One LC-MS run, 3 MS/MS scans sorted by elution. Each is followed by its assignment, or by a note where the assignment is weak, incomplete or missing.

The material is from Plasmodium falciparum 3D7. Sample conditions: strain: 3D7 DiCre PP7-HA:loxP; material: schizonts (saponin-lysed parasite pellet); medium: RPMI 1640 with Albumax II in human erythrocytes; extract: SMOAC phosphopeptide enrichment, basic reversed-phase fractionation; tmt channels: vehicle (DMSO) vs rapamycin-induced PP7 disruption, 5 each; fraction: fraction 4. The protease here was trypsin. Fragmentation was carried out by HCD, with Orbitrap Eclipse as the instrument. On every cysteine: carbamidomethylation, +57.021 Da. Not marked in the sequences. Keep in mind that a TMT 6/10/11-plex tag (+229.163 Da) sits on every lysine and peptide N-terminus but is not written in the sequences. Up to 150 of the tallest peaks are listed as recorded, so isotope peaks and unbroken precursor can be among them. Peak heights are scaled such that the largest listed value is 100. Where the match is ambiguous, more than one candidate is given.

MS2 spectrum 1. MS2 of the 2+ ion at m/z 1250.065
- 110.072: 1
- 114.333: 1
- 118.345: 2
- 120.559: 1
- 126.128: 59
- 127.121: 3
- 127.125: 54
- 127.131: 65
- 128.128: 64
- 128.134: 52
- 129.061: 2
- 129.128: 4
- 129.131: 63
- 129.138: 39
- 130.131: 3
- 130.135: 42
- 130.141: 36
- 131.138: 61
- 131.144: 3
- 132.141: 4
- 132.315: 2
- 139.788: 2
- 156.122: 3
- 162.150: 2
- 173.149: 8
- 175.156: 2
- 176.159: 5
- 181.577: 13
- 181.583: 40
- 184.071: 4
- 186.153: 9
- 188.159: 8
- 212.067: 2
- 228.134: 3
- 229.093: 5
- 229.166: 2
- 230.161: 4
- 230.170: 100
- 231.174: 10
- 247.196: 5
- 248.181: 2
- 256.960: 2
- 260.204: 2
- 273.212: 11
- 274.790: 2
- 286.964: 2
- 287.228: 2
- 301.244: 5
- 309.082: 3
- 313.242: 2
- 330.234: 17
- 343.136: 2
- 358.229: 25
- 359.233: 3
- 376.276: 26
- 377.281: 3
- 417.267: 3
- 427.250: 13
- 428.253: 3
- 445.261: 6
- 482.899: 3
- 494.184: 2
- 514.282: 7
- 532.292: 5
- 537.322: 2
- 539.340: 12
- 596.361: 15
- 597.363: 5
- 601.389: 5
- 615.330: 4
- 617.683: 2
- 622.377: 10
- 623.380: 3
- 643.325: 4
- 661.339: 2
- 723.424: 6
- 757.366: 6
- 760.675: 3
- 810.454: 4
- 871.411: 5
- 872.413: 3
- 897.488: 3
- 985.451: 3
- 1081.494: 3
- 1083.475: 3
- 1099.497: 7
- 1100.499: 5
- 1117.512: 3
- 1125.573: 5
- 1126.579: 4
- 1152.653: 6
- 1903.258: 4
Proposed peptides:
1) QSSENNNNINNSS(+79.97)TM(+15.99)YK, probability 25%
2) QSS(+79.97)ENNNNINNSSTM(+15.99)YK, probability 20%
3) QSSENNNNINNS(+79.97)STM(+15.99)YK, probability 20%
4) QSSENNNNINNSST(+79.97)M(+15.99)YK, probability 15%
Explained peaks for the leading candidate: 376.276 y1 | 539.340 y2 | 358.229 b1 | 445.261 b2 | 532.292 b3 | 661.339 b4 | 1117.512 b8 | 622.377 y3-CH4SO | 723.424 y4-CH4SO | 427.250 b2-H2O | 514.282 b3-H2O | 643.325 b4-H2O | 757.366 b5-H2O | 871.411 b6-H2O | 985.451 b7-H2O | 1099.497 b8-H2O | 330.234 a1 | 417.267 a2 | 343.136 int(NNN) | 230.170 tag ion | 126.128 reporter ion | 127.121 reporter ion | 127.125 reporter ion | 127.131 reporter ion | 128.128 reporter ion | 128.134 reporter ion | 129.128 reporter ion | 129.131 reporter ion | 129.138 reporter ion | 130.131 reporter ion | 130.135 reporter ion | 130.141 reporter ion | 131.138 reporter ion | 131.144 reporter ion | 132.141 reporter ion isotope | 231.174 tag ion isotope | 359.233 b1 isotope | 377.281 y1 isotope | 428.253 b2-H2O isotope | 623.380 y3-CH4SO isotope | 872.413 b6-H2O isotope | 1100.499 b8-H2O isotope

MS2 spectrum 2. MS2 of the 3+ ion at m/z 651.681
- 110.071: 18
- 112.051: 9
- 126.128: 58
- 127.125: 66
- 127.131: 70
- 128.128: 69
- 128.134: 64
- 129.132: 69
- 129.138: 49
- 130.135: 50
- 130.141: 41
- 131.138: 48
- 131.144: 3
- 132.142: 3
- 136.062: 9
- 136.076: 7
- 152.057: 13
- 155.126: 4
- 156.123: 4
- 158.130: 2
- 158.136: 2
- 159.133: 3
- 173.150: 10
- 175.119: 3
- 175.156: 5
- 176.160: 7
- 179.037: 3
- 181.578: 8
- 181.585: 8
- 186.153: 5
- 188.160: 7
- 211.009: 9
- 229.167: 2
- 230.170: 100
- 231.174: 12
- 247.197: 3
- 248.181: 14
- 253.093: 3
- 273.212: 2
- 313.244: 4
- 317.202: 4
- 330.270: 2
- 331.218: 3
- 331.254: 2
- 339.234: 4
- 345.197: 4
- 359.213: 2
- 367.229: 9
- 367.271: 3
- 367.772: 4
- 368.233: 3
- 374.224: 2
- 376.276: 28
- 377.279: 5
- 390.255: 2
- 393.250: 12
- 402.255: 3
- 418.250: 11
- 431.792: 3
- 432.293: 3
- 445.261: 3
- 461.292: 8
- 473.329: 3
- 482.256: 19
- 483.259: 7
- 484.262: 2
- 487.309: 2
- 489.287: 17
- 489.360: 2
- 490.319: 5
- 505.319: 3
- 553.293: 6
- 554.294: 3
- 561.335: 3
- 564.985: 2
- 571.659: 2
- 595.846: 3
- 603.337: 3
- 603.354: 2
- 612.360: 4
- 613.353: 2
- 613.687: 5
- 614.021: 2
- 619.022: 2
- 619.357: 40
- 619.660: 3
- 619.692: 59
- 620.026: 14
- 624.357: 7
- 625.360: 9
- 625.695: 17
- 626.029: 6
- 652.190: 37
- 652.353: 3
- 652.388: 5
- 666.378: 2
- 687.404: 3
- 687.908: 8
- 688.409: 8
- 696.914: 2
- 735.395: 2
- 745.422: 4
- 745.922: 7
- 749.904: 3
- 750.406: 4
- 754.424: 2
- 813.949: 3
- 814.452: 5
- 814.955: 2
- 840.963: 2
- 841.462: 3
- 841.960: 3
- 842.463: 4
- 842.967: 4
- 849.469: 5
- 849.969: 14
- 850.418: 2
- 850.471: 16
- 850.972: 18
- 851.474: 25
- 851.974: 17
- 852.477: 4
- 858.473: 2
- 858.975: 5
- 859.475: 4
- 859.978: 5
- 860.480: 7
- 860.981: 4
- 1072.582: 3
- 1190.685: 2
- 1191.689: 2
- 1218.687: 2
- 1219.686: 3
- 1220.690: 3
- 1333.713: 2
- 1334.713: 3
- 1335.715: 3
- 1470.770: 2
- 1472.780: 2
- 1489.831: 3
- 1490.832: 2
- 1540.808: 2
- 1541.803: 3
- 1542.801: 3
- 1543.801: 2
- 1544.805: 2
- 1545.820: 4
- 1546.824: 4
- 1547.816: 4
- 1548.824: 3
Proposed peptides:
1) HDALS(+79.97)EEEKK, probability 90%
Formula: C73[13C]12H141N17[15N]3O29P | Explained intensity: 54%
Explained peaks: 376.276 y1 | 367.271 y2++ | 431.792 y3++ | 367.229 b1 | 482.256 b2 | 553.293 b3 | 666.378 b4 | 487.309 y4-H2O++ | 687.404 y8-H3PO4++ | 735.395 b5-H3PO4 | 339.234 a1 | 619.022 prec-H3PO4+++ | 110.071 immonium H | 230.170 tag ion | 126.128 reporter ion | 127.125 reporter ion | 127.131 reporter ion | 128.128 reporter ion | 128.134 reporter ion | 129.132 reporter ion | 129.138 reporter ion | 130.135 reporter ion | 130.141 reporter ion | 131.138 reporter ion | 131.144 reporter ion | 132.142 reporter ion isotope | 231.174 tag ion isotope | 368.233 b1 isotope | 377.279 y1 isotope | 432.293 y3++ isotope | 483.259 b2 isotope | 484.262 b2 2nd isotope | 554.294 b3 isotope

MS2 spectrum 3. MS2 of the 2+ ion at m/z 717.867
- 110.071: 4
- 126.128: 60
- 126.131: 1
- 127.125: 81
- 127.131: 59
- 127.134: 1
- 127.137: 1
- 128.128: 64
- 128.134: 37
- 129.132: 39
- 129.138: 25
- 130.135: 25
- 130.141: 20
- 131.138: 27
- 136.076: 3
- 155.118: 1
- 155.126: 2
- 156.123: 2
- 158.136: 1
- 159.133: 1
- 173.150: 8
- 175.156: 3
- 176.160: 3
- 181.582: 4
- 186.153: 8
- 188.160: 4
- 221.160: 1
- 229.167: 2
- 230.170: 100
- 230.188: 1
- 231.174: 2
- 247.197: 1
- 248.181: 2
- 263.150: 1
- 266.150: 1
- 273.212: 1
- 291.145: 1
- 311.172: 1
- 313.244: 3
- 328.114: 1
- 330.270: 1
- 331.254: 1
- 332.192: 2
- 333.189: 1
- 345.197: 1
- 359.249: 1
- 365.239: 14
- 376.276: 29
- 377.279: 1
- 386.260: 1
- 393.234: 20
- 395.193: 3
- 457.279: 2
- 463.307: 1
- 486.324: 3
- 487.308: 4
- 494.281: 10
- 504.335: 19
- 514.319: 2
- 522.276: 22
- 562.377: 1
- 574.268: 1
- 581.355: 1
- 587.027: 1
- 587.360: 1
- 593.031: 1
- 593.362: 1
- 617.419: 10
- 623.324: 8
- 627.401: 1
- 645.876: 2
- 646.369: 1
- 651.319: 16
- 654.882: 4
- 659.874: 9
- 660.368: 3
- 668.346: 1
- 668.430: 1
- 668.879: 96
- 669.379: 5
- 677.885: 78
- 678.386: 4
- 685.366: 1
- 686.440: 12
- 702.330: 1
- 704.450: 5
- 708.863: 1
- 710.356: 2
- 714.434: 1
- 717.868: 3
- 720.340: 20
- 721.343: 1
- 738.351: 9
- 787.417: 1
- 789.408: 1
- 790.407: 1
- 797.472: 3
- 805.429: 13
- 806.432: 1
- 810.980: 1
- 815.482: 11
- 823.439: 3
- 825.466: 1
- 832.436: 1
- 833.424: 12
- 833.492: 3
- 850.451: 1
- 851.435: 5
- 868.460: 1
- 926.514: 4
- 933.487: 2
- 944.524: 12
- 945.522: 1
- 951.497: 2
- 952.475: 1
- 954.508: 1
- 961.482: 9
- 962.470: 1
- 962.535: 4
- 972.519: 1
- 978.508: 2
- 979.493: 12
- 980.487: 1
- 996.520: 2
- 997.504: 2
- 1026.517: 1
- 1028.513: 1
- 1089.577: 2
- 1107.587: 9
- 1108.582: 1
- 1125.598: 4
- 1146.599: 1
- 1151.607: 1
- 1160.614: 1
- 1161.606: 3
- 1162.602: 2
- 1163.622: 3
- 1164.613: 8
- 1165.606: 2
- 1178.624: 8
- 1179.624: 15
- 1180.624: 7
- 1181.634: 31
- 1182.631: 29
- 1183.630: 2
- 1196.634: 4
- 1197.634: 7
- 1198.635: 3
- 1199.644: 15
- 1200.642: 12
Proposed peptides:
1) YEES(+79.97)IQK, probability 99%
Formula: C55[13C]8H102N11[15N]2O22P | Explained intensity: 66%
Explained peaks: 376.276 y1 | 504.335 y2 | 617.419 y3 | 393.234 b1 | 522.276 b2 | 651.319 b3 | 359.249 y1-NH3 | 486.324 y2-H2O | 487.308 y2-NH3 | 686.440 y4-H3PO4 | 815.482 y5-H3PO4 | 944.524 y6-H3PO4 | 720.340 b4-H3PO4 | 833.424 b5-H3PO4 | 961.482 b6-H3PO4 | 365.239 a1 | 494.281 a2 | 623.324 a3 | 668.879 prec-H3PO4++ | 708.863 prec-H2O++ | 717.868 prec++ | 136.076 immonium Y | 230.170 tag ion | 126.128 reporter ion | 126.131 reporter ion | 127.125 reporter ion | 127.131 reporter ion | 127.134 reporter ion | 127.137 reporter ion | 128.128 reporter ion | 128.134 reporter ion | 129.132 reporter ion | 129.138 reporter ion | 130.135 reporter ion | 130.141 reporter ion | 131.138 reporter ion | 231.174 tag ion isotope | 377.279 y1 isotope | 669.379 prec-H3PO4++ isotope | 721.343 b4-H3PO4 isotope | 945.522 y6-H3PO4 isotope